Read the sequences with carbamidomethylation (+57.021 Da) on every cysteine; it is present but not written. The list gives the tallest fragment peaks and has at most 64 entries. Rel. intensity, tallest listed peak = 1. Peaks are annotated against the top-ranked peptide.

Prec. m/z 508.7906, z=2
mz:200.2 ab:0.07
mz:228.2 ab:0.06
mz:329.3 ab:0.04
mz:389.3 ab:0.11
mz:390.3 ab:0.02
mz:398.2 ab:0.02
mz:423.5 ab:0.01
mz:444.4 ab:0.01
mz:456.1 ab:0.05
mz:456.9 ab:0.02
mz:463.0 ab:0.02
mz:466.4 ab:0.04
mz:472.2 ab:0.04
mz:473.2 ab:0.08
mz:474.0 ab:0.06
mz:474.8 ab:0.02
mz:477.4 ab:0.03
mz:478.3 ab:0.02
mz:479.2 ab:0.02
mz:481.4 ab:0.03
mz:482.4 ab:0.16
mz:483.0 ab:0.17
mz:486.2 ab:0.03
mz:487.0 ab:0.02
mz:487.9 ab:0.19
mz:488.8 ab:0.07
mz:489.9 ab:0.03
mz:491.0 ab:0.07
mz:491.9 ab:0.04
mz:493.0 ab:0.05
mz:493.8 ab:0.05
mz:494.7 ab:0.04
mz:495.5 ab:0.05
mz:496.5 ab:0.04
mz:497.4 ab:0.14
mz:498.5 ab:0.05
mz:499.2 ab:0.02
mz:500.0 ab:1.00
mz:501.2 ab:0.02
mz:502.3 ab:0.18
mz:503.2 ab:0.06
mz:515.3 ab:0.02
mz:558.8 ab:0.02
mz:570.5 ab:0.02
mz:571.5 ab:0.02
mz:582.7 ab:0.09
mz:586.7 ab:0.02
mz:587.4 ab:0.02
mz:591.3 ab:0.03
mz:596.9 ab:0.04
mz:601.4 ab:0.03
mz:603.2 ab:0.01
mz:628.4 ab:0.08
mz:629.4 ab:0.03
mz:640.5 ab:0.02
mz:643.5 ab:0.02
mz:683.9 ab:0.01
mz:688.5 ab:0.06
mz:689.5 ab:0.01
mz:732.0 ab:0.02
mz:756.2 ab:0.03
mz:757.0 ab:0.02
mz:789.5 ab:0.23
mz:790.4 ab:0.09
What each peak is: b4 at 389.3; y4-H2O at 482.4; p-H2O 2+ at 500.0; b4 isotope at 390.3
Best hit: EASTQKKPK [40%] or LGNETLLRT [10%]
The evidence is split between these peptides.
Measured neutral mass: 1015.567 Da

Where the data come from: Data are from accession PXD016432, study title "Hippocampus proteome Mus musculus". The specimen is from Mus musculus. Protein cleavage by trypsin. The fragmentation method was CID, and the measurements were made on Orbitrap Fusion ETD. Fragment tolerance: 0.5 m/z.